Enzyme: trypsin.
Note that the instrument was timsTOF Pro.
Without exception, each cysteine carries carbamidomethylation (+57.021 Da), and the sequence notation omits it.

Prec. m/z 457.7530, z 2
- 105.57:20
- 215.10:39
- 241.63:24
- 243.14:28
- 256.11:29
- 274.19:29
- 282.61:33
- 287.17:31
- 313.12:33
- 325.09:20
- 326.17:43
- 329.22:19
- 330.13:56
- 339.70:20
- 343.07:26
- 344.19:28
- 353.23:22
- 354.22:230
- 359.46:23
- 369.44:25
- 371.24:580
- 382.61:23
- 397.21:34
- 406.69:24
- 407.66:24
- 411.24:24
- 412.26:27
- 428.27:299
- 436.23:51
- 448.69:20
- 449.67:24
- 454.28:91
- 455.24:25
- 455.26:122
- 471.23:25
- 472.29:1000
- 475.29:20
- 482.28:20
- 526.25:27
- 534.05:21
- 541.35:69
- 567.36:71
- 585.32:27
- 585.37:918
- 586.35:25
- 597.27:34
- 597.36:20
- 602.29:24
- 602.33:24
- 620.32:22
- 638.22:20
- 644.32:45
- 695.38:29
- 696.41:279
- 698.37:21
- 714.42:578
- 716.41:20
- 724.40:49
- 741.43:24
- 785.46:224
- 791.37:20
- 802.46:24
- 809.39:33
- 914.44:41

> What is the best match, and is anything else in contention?
EAEITPVR
Match confidence: almost certain

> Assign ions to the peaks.
  274.19 y2
  371.24 y3
  472.29 y4
  585.37 y5
  714.42 y6
  785.46 y7
  330.13 b3
  354.22 y3-NH3
  454.28 y4-H2O
  455.26 y4-NH3
  567.36 y5-H2O
  696.41 y6-H2O
  526.25 b5-H2O
  326.17 int(EIT-H2O)
  344.19 int(EIT)

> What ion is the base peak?
At m/z 472.29 the ion is y4, which denotes the last 4 residues (TPVR), charge 1+.

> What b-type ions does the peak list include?
b3.

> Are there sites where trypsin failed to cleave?
No missed sites.

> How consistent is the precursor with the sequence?
Theory gives m/z 457.7507; the error is then +5.0 ppm.